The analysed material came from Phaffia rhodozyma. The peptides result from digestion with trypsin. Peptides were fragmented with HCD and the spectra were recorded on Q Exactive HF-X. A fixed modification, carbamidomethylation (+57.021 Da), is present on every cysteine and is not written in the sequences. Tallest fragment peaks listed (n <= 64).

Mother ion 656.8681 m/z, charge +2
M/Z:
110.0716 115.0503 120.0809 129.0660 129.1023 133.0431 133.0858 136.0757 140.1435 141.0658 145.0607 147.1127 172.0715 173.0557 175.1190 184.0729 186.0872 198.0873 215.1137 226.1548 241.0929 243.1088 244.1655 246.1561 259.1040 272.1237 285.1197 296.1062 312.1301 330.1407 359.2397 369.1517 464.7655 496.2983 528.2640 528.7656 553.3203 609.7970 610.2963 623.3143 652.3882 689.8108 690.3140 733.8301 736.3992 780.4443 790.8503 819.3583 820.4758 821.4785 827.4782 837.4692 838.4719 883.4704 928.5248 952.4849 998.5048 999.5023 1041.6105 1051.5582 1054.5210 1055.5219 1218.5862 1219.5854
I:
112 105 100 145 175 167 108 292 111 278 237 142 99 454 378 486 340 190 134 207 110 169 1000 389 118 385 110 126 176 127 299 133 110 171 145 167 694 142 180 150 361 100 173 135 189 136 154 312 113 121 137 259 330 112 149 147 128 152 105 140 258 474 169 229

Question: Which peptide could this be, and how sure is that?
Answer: [Carbamyl]-EVLTHIFSVPK
Match confidence: 90%

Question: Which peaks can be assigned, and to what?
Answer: 244.1655 = y2; 173.0557 = b1; 272.1237 = b2; 145.0607 = a1; 226.1548 = y2-H2O; 736.3992 = b6; 129.1023 = y1-H2O; 623.3143 = b5; 928.5248 = y8; 952.4849 = b8-H2O; 147.1127 = y1; 1051.5582 = b9-H2O; 827.4782 = y7; 110.0716 = immonium H; 883.4704 = b7; 464.7655 = y8^2+; 1041.6105 = y9; 120.0809 = immonium F

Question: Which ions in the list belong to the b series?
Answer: b1, b2, b5, b6 and b7.

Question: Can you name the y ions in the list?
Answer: y1, y2, y7, y8 and y9.

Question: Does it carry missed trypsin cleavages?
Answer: None were missed.

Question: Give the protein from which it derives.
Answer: RNA-binding protein required for biogenesis of the ribosomal 60S subunit (A0A0F7SMI9), residues 179 to 189.